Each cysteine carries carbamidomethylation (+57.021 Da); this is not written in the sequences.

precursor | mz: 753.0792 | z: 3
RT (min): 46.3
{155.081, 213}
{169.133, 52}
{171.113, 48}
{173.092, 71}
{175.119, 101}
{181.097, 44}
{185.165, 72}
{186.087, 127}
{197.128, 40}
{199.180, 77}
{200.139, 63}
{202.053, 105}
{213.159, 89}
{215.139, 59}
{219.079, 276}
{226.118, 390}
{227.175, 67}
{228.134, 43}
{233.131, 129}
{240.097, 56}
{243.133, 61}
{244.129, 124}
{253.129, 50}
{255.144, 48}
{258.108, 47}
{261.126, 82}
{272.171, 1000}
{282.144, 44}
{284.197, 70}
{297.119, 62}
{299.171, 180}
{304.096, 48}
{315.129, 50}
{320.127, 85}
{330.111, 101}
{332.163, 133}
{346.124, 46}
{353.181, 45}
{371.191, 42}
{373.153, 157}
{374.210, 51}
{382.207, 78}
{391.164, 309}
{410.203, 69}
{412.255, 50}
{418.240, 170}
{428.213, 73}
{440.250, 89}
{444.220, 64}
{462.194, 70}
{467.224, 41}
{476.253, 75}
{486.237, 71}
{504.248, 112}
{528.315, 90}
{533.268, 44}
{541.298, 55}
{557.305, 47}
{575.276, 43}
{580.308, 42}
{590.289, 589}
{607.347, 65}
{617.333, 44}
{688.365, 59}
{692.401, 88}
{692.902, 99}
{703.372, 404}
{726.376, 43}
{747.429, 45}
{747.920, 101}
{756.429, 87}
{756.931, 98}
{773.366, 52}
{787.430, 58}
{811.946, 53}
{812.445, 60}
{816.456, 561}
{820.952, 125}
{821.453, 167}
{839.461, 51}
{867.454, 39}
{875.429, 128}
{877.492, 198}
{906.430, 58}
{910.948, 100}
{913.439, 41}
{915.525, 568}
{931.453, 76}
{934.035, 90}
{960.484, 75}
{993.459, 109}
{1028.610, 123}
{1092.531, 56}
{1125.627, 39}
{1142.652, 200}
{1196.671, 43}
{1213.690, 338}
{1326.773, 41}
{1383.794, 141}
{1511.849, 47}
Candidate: ATAM[+15.9949]ILEQGIANIILVGDRDK
Confidence in the match: 0.95
PTMs: oxidation on M4
Molecular formula: C97H169N27O32S
Calculated mass: 2256.2148 Da
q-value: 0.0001
Source protein: Phosphate acetyltransferase (pta, L7VJK4)
Position in protein: 32-52
Organism: Thermoclostridium stercorarium
Measured neutral mass: 2256.216 Da
Residues the ladder does not order: A1-T2, I14-V16, R19-K21
Annotation: {"b2-H2O": 155.081, "int. GI": 171.113, "b2": 173.092, "int. LV-CO": 185.165, "int. QG": 186.087, "int. IL-CO": 199.180, "int. NI-CO": 200.139, "int. LV": 213.159, "int. LE-CO": 215.139, "int. AM[+15.9949]": 219.079, "b3-H2O": 226.118, "int. IL": 227.175, "int. NI": 228.134, "int. M[+15.9949]I-CO": 233.131, "int. EQ-H2O": 240.097, "int. LE": 243.133, "b3": 244.129, "int. EQ": 258.108, "int. M[+15.9949]I": 261.126, "int. EQG-H2O": 297.119, "int. QGI": 299.171, "int. EQG": 315.129, "int. TAM[+15.9949]": 320.127, "int. AM[+15.9949]I": 332.163, "int. LEQ-H2O": 353.181, "int. LEQ": 371.191, "b4-H2O": 373.153, "int. M[+15.9949]IL": 374.210, "b4": 391.164, "int. IANI": 412.255, "y3": 418.240, "int. LEQG": 428.213, "b5-CH4SO": 440.250, "a5": 476.253, "b5-H2O": 486.237, "b5": 504.248, "y4": 533.268, "y5": 590.289, "y11++": 607.347, "b6": 617.333, "y13++": 692.401, "y13++ isotope": 692.902, "y14-H2O++": 747.429, "y14-NH3++": 747.920, "y14++": 756.429, "y14++ isotope": 756.931, "y15-H2O++": 811.946, "y15-NH3++": 812.445, "y15++": 820.952, "y15++ isotope": 821.453, "b9-CH4SO": 867.454, "y16++": 877.492, "b9-H2O": 913.439, "y8": 915.525, "b9": 931.453, "y17++": 934.035, "y9": 1028.610, "y10-NH3": 1125.627, "y10": 1142.652, "y11-NH3": 1196.671, "y11": 1213.690, "y12": 1326.773, "y13": 1383.794, "y14": 1511.849}

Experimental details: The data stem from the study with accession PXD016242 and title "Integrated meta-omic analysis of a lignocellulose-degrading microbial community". Recorded for this sample: organism: SEM1b microbial consortium (Ruminiclostridium thermocellum, Coprothermobacter proteolyticus, Methanothermobacter thermautotrophicus and others); material: cells from culture; medium: spruce cellulose medium; time: 13 h. The digest was prepared with trypsin. Precursors were fragmented using HCD; instrument: Q Exactive.